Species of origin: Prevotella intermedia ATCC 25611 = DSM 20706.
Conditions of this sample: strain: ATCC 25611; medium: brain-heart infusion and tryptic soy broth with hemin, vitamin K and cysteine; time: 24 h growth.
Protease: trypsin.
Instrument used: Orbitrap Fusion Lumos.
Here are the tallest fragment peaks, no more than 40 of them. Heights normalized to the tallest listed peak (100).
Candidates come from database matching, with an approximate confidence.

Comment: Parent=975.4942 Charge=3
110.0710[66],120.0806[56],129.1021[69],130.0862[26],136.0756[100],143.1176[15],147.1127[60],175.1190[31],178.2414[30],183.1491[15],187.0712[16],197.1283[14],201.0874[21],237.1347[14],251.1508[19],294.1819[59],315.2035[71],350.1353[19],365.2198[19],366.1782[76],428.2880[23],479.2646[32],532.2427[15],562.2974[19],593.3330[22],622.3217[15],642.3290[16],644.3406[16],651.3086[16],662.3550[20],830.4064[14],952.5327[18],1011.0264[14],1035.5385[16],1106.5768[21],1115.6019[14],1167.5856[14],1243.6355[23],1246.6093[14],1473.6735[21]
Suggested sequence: GEYETTPIHIDVNIVHADVLDVEAFK (0.30); else GEYETTPIHVDVNIIHADVLDVEAFK (0.30); else GEYE(me)TTPIHVDVNIVHADVLDVEAFK (0.25)
Annotation (first sequence): imm H 110.0710; imm F 120.0806; y1-H2O 129.1021; y1-NH3 130.0862; imm Y 136.0756; y1 147.1127; b2 187.0712; int EA 201.0874; int VH 237.1347; int IH 251.1508; y2 294.1819; b3 350.1353; y3 365.2198; int HID 366.1782; int IHID 479.2646; y5 593.3330; y11(2+) 622.3217; y9 1035.5385; y10 1106.5768; y11 1243.6355